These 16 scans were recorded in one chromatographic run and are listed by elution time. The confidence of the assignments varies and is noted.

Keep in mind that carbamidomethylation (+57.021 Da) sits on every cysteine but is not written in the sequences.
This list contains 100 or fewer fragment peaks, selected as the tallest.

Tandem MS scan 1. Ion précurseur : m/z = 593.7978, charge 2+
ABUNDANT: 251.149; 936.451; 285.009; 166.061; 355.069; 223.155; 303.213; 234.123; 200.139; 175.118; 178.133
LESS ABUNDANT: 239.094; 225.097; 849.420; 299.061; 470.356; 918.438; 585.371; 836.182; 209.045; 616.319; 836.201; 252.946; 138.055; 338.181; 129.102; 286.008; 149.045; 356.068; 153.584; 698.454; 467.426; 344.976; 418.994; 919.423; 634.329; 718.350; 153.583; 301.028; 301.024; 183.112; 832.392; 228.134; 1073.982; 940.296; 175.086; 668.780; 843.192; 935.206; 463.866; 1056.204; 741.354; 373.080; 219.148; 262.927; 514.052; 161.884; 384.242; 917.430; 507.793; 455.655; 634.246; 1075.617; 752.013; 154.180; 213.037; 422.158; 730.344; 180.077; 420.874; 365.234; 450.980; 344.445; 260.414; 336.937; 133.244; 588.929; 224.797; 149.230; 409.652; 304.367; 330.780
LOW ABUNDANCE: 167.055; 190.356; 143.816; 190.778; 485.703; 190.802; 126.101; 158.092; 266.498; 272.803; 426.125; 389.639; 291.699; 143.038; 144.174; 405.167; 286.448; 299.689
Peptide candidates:
1) LHSNTW(ox)EKR, 0.65
2) something else, 0.35
Measured neutral mass: 1185.581 Da
Matched peaks:
158.092: y1-NH3
175.118: y1
223.155: a2
251.149: b2
303.213: y2
338.181: b3
616.319: y4-H2O
634.329: y4
718.350: y5-NH3
832.392: y6-NH3
849.420: y6
918.438: y7-H2O
919.423: y7-NH3
936.451: y7

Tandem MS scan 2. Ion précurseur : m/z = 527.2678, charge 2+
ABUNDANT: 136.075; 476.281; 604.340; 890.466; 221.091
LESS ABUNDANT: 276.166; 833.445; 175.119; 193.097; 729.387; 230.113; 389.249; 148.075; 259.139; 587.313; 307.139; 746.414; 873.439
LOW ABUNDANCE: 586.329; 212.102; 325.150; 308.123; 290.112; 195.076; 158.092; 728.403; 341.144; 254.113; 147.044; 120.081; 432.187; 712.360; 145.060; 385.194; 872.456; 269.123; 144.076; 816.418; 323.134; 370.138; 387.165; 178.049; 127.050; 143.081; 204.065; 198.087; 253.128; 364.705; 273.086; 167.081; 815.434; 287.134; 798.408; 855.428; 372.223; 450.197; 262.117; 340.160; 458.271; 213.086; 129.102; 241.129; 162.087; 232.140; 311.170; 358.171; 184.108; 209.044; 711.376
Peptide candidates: unknown
Measured neutral mass: 1052.521 Da

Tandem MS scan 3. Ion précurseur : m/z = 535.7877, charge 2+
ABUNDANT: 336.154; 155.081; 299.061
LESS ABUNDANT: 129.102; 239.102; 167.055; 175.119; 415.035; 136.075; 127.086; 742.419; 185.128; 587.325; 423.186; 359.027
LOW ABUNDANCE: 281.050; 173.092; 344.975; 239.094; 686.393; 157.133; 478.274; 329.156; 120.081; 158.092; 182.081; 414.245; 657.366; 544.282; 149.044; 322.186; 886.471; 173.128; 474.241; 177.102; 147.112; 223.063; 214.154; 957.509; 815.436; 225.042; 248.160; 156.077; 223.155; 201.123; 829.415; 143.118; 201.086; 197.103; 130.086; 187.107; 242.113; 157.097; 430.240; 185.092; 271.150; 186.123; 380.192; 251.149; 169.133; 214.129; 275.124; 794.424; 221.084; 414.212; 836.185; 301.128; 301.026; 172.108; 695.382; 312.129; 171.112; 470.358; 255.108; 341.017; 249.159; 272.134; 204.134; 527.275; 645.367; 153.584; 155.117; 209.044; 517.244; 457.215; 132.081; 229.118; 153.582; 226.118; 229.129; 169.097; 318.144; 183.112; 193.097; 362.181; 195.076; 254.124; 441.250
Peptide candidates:
1) IYHINPTGR, 0.75
2) something else, 0.25
Measured neutral mass: 1069.561 Da
Matched peaks:
136.075: imm. Y
158.092: y1-NH3
175.119: y1
214.129: y2-H2O
249.159: a2
414.212: b3
430.240: y4
527.275: prec-NH3^2
544.282: y5
657.366: y6
794.424: y7

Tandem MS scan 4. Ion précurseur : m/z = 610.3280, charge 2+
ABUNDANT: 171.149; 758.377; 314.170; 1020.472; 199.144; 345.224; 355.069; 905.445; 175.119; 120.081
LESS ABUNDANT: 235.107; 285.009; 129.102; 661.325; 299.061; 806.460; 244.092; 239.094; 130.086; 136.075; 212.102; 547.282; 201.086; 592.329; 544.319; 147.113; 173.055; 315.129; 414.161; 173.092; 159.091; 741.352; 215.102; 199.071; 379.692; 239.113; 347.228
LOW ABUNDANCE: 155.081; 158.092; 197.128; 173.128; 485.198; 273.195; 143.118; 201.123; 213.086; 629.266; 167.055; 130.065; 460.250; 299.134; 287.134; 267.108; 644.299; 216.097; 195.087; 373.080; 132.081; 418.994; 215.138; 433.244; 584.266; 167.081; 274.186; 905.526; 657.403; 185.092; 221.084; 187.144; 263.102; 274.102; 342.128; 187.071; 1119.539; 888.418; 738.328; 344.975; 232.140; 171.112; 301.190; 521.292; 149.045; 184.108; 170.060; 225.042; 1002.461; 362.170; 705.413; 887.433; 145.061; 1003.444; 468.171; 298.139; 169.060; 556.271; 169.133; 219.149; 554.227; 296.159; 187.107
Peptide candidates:
1) N(deam)GAAVTIASSSLK, 0.90
Mass error: -3.4 ppm
Bonds covered: 9 of 12
Measured neutral mass: 1218.641 Da
Matched peaks:
129.102: y1-H2O
130.086: y1-NH3
145.061: a2
147.113: y1
173.055: b2
216.097: a3
244.092: b3
287.134: a4
315.129: b4
347.228: y3
521.292: y5
592.329: y6
705.413: y7
806.460: y8
905.526: y9

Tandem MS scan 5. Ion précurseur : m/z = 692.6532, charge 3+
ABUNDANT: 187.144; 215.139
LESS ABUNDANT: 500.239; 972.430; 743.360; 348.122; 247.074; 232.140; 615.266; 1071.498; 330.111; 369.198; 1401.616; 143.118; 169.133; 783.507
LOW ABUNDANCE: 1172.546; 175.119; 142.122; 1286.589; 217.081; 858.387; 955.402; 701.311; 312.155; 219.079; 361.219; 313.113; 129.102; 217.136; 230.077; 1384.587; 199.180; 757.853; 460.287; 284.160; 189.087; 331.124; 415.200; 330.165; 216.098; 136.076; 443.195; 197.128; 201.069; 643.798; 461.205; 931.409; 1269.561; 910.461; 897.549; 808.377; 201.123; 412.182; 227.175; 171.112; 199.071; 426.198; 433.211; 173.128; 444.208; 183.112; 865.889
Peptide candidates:
1) TLMDTIN(deam)NTVNDKDMHGR, 0.98
Mass error: -1.6 ppm
Bonds covered: 16 of 17
Measured neutral mass: 2074.938 Da
Matched peaks:
173.128: int TV-CO
175.119: y1
183.112: int TV-H2O
187.144: a2
189.087: int DT-CO
197.128: b2-H2O
199.071: int DT-H2O
201.123: int TV
215.139: b2
216.098: int NT
217.081: int DT
219.079: int MD-CO
230.077: int N(deam)N
232.140: y2
247.074: int MD
312.155: int DTI-H2O
313.113: int N(deam)NT-H2O
330.111: int MDT-H2O
330.165: int DTI
331.124: int N(deam)NT
348.122: int MDT
369.198: y3
433.211: a4
443.195: b4-H2O
444.208: int TIN(deam)N
461.205: b4
500.239: y4
615.266: y5
643.798: y11^2
701.311: y12^2
743.360: y6
757.853: y13^2
808.377: y14^2
858.387: y7
865.889: y15^2
931.409: y16^2
955.402: y8-NH3
972.430: y8
1071.498: y9
1172.546: y10
1269.561: y11-NH3
1286.589: y11
1384.587: y12-NH3
1401.616: y12

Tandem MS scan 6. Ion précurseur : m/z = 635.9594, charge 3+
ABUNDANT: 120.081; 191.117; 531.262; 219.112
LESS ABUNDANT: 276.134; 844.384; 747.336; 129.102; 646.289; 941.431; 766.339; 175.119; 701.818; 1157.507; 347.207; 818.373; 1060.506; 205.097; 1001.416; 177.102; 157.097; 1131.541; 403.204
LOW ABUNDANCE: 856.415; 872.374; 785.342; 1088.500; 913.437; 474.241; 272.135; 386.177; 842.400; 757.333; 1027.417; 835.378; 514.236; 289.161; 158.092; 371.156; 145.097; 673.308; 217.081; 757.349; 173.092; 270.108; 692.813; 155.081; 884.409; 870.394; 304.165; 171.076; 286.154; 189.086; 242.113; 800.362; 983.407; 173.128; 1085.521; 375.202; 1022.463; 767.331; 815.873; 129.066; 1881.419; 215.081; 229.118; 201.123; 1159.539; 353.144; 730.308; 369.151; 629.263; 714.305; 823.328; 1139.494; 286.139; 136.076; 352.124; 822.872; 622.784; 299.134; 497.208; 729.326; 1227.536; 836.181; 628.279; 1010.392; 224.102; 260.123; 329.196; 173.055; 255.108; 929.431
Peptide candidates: unidentified
Measured neutral mass: 1904.856 Da

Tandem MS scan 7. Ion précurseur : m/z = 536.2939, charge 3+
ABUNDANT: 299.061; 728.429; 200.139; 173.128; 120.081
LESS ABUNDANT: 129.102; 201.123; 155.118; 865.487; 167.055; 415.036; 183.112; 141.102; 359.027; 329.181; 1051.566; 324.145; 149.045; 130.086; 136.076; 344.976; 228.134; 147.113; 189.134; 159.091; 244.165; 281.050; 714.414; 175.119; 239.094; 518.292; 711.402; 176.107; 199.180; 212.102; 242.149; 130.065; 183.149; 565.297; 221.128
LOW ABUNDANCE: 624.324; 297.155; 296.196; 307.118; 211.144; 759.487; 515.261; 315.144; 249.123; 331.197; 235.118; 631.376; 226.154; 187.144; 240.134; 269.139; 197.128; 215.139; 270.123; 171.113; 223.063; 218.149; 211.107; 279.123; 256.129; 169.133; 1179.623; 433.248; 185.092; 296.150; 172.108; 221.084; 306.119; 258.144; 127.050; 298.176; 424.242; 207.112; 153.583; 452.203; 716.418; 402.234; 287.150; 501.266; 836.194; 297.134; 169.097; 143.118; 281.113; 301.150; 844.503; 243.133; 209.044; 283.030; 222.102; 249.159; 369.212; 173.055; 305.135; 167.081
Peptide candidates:
1) NISIQWHPLSLER(me), 0.60
2) NISIQWHPLSLE(me)R, 0.25
Organism: Kuenenia stuttgartiensis
Measured neutral mass: 1605.860 Da
Matched peaks (first sequence):
159.091: imm. W
172.108: y1-NH3
189.134: y1
200.139: a2
211.107: b2-NH3
228.134: b2
297.155: b3-H2O
298.176: int PLS
301.150: y2-NH3
329.181: int SIQ
424.242: y7-H2O^2
433.248: y7^2
452.203: int QWH
501.266: y4-NH3
515.261: int SIQW
518.292: y4
631.376: y5
711.402: y6-NH3
728.429: y6
865.487: y7
1051.566: y8
1179.623: y9

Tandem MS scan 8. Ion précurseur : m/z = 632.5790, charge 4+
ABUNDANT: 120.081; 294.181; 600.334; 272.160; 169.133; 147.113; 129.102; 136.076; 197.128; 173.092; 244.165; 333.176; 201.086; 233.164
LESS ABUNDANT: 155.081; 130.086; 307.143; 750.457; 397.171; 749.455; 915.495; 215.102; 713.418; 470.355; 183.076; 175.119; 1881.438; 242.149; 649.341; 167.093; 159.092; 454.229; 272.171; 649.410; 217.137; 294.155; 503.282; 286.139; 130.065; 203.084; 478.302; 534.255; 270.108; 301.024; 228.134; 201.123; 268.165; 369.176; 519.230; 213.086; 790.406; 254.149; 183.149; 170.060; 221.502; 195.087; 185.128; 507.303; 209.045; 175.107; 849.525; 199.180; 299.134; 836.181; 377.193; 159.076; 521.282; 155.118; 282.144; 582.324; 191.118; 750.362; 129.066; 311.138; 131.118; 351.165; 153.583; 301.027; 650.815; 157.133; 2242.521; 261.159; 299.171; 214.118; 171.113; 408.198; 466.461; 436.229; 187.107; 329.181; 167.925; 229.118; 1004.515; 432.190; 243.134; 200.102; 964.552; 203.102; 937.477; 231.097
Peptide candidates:
1) LQGHVNINTATEAQLAMLPGIGEK, carrying a sodium ion in place of a proton (+21.982 Da) at an undetermined site, 0.90
Measured neutral mass: 2526.287 Da
Matched peaks:
129.102: y1-H2O
130.086: y1-NH3
147.113: y1
167.093: y3^2
228.134: int GIG
242.149: b2
268.165: int LPG
282.144: b3-NH3
294.155: int GHV
299.171: b3
329.181: int INT
333.176: y3
408.198: int GHVN
436.229: b4
454.229: int PGIGE
503.282: y5
582.324: y6-H2O
600.334: y6
649.341: b6
650.815: b12^2
713.418: y7
750.362: b14^2
915.495: y9

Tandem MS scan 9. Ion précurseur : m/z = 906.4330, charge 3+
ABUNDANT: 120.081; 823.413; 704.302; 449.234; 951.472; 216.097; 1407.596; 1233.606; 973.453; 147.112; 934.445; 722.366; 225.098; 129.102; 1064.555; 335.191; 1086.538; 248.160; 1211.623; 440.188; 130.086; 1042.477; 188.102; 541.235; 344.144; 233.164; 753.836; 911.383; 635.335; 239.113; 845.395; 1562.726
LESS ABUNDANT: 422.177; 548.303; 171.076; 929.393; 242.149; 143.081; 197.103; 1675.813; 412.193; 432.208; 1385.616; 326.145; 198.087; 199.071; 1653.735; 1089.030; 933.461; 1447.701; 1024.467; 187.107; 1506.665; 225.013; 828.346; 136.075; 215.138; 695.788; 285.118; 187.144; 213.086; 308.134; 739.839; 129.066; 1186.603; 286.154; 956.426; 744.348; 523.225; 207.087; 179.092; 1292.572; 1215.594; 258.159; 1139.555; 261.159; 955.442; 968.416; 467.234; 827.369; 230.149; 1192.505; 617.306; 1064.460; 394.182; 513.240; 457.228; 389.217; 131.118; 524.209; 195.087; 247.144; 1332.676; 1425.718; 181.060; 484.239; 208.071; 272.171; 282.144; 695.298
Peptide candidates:
1) NTSHTGTETLLDDVFIQTSSVNSTK with a sodium ion in place of a proton (+21.982 Da) (unlocalised), 0.90
Measured neutral mass: 2716.277 Da
Matched peaks:
120.081: imm. F
129.102: y1-H2O
130.086: y1-NH3
147.112: y1
187.107: int SV
187.144: int TL-CO
188.102: a2
197.103: int SH-CO
198.087: b2-H2O
199.071: b2-NH3
207.087: int SH-H2O
215.138: int TL
216.097: b2
225.098: int SH
230.149: y2-H2O
233.164: int FI-CO
239.113: int HT
242.149: int IQ
247.144: int VF
248.160: y2
261.159: int FI
285.118: b3-H2O
308.134: int TSH-H2O
326.145: int TSH
335.191: y3
389.217: int FIQ
412.193: a4
422.177: b4-H2O
432.208: y4-NH3
440.188: b4
449.234: y4
467.234: y9-H2O^2
513.240: a5
523.225: b5-H2O
524.209: b5-NH3
541.235: b5
548.303: y5
635.335: y6
695.298: b13-H2O^2
695.788: b13-NH3^2
704.302: b13^2
722.366: y7
753.836: b14^2
823.413: y8
827.369: b15^2
828.346: b8
911.383: b9-H2O
929.393: b9
933.461: y9-H2O
934.445: y9-NH3
951.472: y9
1024.467: b10-H2O
1042.477: b10
1064.555: y10
1089.030: y20^2
1139.555: y21^2
1211.623: y11
1407.596: b13
1447.701: y13
1506.665: b14
1562.726: y14
1653.735: b15
1675.813: y15

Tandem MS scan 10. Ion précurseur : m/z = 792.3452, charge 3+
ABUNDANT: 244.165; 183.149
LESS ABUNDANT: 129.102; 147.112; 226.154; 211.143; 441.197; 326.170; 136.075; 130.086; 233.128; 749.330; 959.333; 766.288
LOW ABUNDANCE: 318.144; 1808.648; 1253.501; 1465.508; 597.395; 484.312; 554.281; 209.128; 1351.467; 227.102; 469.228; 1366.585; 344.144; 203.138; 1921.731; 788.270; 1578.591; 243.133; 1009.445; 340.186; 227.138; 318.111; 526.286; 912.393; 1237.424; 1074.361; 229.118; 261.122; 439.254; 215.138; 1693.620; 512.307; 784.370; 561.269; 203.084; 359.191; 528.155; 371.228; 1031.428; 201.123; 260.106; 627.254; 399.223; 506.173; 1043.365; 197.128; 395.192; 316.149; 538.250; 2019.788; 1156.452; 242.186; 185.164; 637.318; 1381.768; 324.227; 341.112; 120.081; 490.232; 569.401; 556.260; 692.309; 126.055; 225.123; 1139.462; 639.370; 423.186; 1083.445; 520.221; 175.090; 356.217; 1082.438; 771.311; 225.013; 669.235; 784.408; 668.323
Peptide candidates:
1) LPLDDLNNYDGNPYGMAMDPK, carrying a sodium ion in place of a proton (+21.982 Da) at an undetermined site, 0.90
Measured neutral mass: 2374.014 Da
Matched peaks:
129.102: y1-H2O
130.086: y1-NH3
136.075: imm. Y
147.112: y1
175.090: int MA-CO
183.149: a2
201.123: int LD-CO
203.084: int MA
211.143: b2
226.154: y2-H2O
227.138: y2-NH3
229.118: int LD
233.128: int PY-CO
244.165: y2
260.106: int GMA
261.122: int PY
318.111: int AMD
318.144: int PYG
324.227: b3
326.170: int PLD
344.144: int LDD
359.191: y3
439.254: b4
441.197: int PLDD
490.232: y4
520.221: int PYGMA
526.286: a5
554.281: b5
561.269: y5
668.323: int PLDDLN
692.309: y6
749.330: y7
912.393: y8
1009.445: y9
1366.585: b12

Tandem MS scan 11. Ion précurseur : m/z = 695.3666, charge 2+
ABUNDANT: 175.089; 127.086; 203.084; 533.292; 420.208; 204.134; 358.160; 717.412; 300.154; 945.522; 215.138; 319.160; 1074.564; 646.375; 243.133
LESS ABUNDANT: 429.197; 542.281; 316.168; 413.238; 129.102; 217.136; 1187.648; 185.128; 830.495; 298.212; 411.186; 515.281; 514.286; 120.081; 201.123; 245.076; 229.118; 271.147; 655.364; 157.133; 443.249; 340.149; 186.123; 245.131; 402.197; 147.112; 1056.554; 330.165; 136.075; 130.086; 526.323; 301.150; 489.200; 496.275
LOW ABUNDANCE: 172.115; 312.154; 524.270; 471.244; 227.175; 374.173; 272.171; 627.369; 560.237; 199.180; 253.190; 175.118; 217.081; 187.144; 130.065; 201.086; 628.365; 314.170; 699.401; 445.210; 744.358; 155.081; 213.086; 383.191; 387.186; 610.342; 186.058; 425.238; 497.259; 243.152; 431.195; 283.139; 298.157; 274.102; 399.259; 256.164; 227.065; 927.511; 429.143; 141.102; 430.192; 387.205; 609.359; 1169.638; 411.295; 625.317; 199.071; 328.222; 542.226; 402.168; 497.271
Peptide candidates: not identified
Measured neutral mass: 1388.719 Da

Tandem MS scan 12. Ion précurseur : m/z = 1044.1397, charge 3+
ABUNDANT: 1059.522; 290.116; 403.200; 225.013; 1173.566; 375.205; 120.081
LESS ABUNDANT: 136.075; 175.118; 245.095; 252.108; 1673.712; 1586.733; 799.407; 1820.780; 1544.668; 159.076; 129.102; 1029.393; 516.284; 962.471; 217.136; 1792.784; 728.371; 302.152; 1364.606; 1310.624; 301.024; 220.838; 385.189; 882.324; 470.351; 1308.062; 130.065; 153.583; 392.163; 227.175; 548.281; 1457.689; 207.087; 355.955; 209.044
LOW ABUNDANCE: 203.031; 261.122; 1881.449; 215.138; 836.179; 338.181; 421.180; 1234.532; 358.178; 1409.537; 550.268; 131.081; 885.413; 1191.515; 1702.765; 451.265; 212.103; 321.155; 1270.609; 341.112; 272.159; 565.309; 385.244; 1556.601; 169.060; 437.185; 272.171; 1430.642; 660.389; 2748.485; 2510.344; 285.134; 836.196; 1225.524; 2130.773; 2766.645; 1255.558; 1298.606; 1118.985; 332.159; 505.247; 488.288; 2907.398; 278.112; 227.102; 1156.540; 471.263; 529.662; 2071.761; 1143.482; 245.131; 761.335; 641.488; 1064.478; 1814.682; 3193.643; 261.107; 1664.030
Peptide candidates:
1) TGMIIFSGSPEGVMDEFHNPYAYNLYR + a sodium ion in place of a proton (+21.982 Da) (site open), 0.90
Organism: Kuenenia stuttgartiensis
Measured neutral mass: 3129.397 Da
Matched peaks:
120.081: imm. F
131.081: a2
136.075: imm. Y
159.076: b2
175.118: y1
212.103: int NP
217.136: int MI-CO
227.175: int II
245.131: int MI
252.108: int HN
261.122: int PY
278.112: int YN
285.134: int FH
290.116: b3
302.152: int GMI
321.155: y2-NH3
332.159: int PYA
338.181: y2
375.205: a4
385.189: b4-H2O
403.200: b4
451.265: y3
488.288: a5
516.284: b5
548.281: y4-NH3
565.309: y4
728.371: y5
799.407: y6
962.471: y7
1059.522: y8
1118.985: y18^2
1156.540: y9-NH3
1173.566: y9
1225.524: y21-H2O^2
1234.532: y21^2
1270.609: a13
1298.606: b13
1308.062: y22^2
1310.624: y10
1364.606: y23^2
1457.689: y11
1544.668: b15
1586.733: y12
1673.712: b16
1792.784: a17
1820.780: b17

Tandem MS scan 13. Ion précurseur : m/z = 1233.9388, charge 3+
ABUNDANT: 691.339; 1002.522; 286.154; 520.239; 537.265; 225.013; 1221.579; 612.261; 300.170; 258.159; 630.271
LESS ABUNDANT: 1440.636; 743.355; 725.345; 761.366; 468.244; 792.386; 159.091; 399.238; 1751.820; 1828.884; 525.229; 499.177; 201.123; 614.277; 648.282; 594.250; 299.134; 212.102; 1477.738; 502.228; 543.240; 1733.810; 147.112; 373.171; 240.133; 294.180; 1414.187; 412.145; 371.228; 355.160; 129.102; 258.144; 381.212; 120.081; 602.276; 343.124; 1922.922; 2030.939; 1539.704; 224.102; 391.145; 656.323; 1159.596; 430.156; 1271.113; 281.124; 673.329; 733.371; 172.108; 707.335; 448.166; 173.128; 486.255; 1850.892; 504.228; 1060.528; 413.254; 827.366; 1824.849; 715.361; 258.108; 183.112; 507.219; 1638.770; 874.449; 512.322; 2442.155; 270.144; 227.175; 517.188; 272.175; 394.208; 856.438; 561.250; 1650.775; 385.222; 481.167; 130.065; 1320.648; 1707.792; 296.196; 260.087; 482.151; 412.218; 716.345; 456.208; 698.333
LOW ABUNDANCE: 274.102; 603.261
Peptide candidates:
1) ISSTDGSLIWVVPNSLSDSTYGFRDPLTPGS(-h2o)SSFK, 0.85
2) something else, 0.15
Mass error: -4.3 ppm
Bonds covered: 20 of 34
Organism: Kuenenia stuttgartiensis
Measured neutral mass: 3698.795 Da
Matched peaks:
120.081: imm. F
129.102: y1-H2O
147.112: y1
159.091: imm. W
173.128: a2
183.112: b2-H2O
201.123: b2
212.102: int PN
224.102: int PGS(-h2o)
227.175: int LI
240.133: int GSL-H2O
258.144: int GSL
258.159: int WV-CO
260.087: int DGS
270.144: b3-H2O
272.175: int IW-CO
274.102: int TDG
281.124: int PNS-H2O
286.154: int WV
294.180: y2
296.196: int VVP
299.134: int PNS
300.170: int IW
371.228: int GSLI
373.171: int DGSL
381.212: y3
385.222: int WVV
391.145: int SSTD
399.238: int IWV
412.218: int PNSL
413.254: int LIW
468.244: y4
504.228: b5
512.322: int LIWV
520.239: y5-NH3
537.265: y5
543.240: b6-H2O
561.250: b6
614.277: int PNSLSD
630.271: b7-H2O
648.282: b7
673.329: y7-H2O
691.339: y7
733.371: a8
743.355: b8-H2O
761.366: b8
792.386: y8
856.438: b9-H2O
874.449: b9
1002.522: y10
1060.528: b10
1159.596: b11
1221.579: y23^2
1271.113: y24^2
1320.648: y25^2
1477.738: y14
1828.884: y17
2030.939: y19
2442.155: y23

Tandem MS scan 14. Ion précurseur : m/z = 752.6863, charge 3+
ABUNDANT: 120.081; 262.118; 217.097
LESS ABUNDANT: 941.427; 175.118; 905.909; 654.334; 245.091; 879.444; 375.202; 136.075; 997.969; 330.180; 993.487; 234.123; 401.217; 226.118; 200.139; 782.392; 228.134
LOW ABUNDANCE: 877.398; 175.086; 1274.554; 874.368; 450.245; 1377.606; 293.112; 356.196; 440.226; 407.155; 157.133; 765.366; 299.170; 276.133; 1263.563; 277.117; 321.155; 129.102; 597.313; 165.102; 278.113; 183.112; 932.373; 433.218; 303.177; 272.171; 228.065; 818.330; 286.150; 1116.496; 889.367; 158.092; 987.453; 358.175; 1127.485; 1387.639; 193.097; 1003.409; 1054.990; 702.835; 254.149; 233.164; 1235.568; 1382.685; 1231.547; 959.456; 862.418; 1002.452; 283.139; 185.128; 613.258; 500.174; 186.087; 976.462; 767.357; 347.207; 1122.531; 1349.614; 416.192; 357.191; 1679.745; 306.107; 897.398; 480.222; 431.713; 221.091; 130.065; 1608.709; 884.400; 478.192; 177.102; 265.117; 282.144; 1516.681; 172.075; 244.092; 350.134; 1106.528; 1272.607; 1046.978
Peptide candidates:
1) FNLAGGYEIFENPQGFFQR with a sodium ion in place of a proton (+21.982 Da); the site is not settled, 0.90
Organism: Kuenenia stuttgartiensis
Measured neutral mass: 2255.037 Da
Matched peaks:
120.081: imm. F
136.075: imm. Y
157.133: int LA-CO
158.092: y1-NH3
175.118: y1
185.128: int LA
186.087: int QG
193.097: int GY-CO
200.139: int NL-CO
221.091: int GY
226.118: int PQ
228.134: int NL
234.123: a2
244.092: int EN
245.091: b2-NH3
262.118: b2
265.117: int E(na)I
276.133: int FQ
277.117: int FE
278.113: int GGY
283.139: int PQG
286.150: y2-NH3
299.170: int NLA
303.177: y2
347.207: a3
357.191: b3-H2O
358.175: b3-NH3
375.202: b3
431.713: y7-NH3^2
433.218: y3-NH3
440.226: y7^2
450.245: y3
480.222: int QGFF
597.313: y4
654.334: y5
765.366: y6-NH3
767.357: y12^2
782.392: y6
862.418: y7-NH3
874.368: b8
877.398: y14^2
879.444: y7
897.398: y15-NH3^2
905.909: y15^2
941.427: y16^2
959.456: a9
976.462: y8-NH3
987.453: b9
993.487: y8
997.969: y17^2
1054.990: y18^2
1122.531: y9
1235.568: a11
1263.563: b11
1349.614: a12
1377.606: b12
1382.685: y11
1516.681: y12-NH3
1679.745: y13-NH3

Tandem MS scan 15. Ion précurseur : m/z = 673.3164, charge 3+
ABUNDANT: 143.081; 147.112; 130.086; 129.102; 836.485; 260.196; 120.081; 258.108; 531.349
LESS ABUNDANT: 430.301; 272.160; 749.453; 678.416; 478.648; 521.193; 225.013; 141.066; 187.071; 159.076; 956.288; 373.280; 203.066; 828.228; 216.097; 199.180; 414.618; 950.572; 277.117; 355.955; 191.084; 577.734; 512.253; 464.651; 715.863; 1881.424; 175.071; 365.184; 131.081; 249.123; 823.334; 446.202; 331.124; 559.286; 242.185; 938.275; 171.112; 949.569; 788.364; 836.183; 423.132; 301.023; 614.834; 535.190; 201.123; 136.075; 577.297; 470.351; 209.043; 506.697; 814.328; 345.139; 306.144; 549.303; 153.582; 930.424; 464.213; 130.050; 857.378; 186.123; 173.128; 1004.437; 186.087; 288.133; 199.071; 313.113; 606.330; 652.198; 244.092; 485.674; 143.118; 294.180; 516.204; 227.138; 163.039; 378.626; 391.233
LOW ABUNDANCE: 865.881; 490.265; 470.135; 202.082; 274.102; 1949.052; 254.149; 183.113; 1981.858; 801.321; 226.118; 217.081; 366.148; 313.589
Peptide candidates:
1) AADSQDSDQLLSAFTGLLK and a calcium ion in place of two protons (+37.947 Da), position not fixed by the fragments, 0.90
Measured neutral mass: 2016.927 Da
Matched peaks:
120.081: imm. F
129.102: y1-H2O
130.086: y1-NH3
131.081: int SA-CO
141.066: int SA-H2O
143.081: b2
143.118: int GL-CO
147.112: y1
159.076: int SA
171.112: int GL
173.128: int LS-CO
175.071: int DS-CO
183.113: int LS-H2O
187.071: int AD
201.123: int LS
203.066: int DS
216.097: int SQ
242.185: y2-H2O
244.092: int QD
249.123: int FT
254.149: int LSA-H2O
258.108: b3
260.196: y2
272.160: int LSA
274.102: int ADS
288.133: int SAF-H2O
306.144: int SAF
313.113: int DSQ-H2O
331.124: int DSQ
345.139: b4
373.280: y3
430.301: y4
531.349: y5
678.416: y6
715.863: y13^2
749.453: y7
828.228: b8
836.485: y8
938.275: b9-H2O
949.569: y9
956.288: b9

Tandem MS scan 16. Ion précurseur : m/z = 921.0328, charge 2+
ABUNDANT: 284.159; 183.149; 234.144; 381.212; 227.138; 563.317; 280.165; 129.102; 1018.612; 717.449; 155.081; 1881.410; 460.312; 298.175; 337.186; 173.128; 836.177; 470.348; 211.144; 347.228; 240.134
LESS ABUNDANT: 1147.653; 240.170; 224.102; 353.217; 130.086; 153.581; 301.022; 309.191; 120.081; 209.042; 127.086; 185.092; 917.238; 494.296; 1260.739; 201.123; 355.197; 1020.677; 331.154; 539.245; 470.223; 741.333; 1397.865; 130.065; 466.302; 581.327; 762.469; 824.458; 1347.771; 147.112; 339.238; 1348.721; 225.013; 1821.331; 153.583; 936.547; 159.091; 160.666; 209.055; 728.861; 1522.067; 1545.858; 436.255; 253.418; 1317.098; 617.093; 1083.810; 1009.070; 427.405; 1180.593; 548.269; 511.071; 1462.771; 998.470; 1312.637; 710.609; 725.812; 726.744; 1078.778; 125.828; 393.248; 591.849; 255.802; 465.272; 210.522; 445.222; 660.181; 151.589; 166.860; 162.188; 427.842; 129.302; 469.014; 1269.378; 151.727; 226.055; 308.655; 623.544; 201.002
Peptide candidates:
1) (fo)-VVGPLSIETSIGSLLLSK, 0.90
Mass error: -2.5 ppm
Bonds covered: 12 of 17
Measured neutral mass: 1840.051 Da
Matched peaks:
129.102: y1-H2O
130.086: y1-NH3
147.112: y1
227.138: b2
234.144: y2
280.165: int PLS-H2O
284.159: b3
298.175: int PLS
347.228: y3
353.217: a4
355.197: int GPLS
381.212: b4
460.312: y4
466.302: a5
494.296: b5
563.317: b6-H2O
581.327: b6
717.449: y7
1018.612: y10
1147.653: y11
1260.739: y12
1347.771: y13

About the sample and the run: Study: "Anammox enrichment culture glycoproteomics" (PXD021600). The study's record names Candidatus Kuenenia stuttgartensis and Candidatus Brocadia sapporoensis. The study characterises the surface-layer protein glycosylation of anammox bacteria, mainly Ca. Kuenenia stuttgartiensis, using a new untargeted glycoproteomics approach that bins glycan masses from high-resolution shotgun proteomics data. Enrichment culture biomass and a gel-isolated putative surface-layer protein of Ca. Brocadia sapporoensis were analysed. Sample conditions: material: enrichment culture biomass. Digestion of the proteins employed trypsin. Precursors were fragmented using HCD; instrument: Q Exactive.